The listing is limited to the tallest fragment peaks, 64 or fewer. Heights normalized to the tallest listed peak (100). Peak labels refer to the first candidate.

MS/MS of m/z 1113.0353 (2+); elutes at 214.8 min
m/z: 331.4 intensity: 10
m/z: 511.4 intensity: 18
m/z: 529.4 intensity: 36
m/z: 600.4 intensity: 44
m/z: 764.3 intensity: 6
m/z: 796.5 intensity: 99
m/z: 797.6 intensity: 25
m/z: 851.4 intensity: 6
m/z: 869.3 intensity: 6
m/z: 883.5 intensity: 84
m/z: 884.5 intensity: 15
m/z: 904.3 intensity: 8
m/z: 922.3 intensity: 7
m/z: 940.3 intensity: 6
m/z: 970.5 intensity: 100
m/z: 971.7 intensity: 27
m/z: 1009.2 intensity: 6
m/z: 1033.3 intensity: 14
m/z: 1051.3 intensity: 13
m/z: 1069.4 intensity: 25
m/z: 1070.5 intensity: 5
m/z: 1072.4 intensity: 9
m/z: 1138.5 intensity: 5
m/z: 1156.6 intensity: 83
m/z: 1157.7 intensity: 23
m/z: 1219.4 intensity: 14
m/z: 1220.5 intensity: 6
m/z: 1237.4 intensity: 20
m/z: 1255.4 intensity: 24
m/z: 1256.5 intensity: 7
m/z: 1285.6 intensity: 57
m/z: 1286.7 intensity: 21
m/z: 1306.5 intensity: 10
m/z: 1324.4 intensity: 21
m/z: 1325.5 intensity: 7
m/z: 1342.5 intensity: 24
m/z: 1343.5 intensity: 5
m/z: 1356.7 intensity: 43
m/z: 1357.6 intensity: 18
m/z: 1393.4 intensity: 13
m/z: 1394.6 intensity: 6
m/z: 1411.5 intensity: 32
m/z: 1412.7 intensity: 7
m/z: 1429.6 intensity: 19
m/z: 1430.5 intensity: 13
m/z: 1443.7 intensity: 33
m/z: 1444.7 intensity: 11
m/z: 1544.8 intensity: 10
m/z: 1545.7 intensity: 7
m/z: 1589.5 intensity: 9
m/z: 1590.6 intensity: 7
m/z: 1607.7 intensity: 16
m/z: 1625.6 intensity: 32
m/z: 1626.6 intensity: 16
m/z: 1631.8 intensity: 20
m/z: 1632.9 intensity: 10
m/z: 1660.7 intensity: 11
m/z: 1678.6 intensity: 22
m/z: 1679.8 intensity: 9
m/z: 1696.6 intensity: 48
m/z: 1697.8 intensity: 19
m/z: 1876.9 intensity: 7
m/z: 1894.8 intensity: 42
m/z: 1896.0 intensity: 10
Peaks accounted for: 970.5 y10, 796.5 y8, 883.5 y9, 1156.6 y11, 1285.6 y12, 1696.6 b16, 600.4 y6, 1356.7 y13, 1894.8 b18, 529.4 y5, 1443.7 y14, 1625.6 b15, 1411.5 b13-18, 971.7 y10 M+1, 1069.4 b10, 797.6 y8 M+1, 1342.5 b12, 1255.4 b11, 1157.7 y11 M+1, 1678.6 b16-18, 1286.7 y12 M+1, 1631.8 y16, 1429.6 b13, 1697.8 b16 M+1, 1357.6 y13 M+1, 1607.7 b15-18, 1626.6 b15 M+1, 884.5 y9 M+1, 1430.5 b13 M+1, 1444.7 y14 M+1, 1544.8 y15, 1632.9 y16 M+1, 1896.0 b18 M+1, 1679.8 b16-18 M+1, 1256.5 b11 M+1, 1876.9 b18-18, 922.3 b9-18, 1412.7 b13-18 M+1, 1545.7 y15 M+1, 869.3 b8, 940.3 b9, 764.3 b7-18, 851.4 b8-18, 1138.5 y11-18, 1343.5 b12 M+1, 1070.5 b10 M+1
Rank 1: FLDSMSTSAEWSSPVAPTPSK
Chance of being right: 0.99
Modified residues: none
Formula: C98H149N23O34S
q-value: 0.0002
Species: Homo sapiens
Order not fixed by the main ion series: F1-M5, P14-V15, P17-T18, P19-K21

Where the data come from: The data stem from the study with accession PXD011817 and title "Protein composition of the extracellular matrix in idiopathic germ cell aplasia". The sample was taken from Homo sapiens. The sample: material: testis decellularized extracellular matrix; clinical group: idiopathic non-obstructive azoospermia; extract: urea/thiourea/CHAPS/Zwittergent solubilized ECM proteins, tryptic FASP digest. Digestion protease: trypsin. Spectrometer: LTQ Orbitrap. The fragment scans are low resolution (about ±0.5 m/z).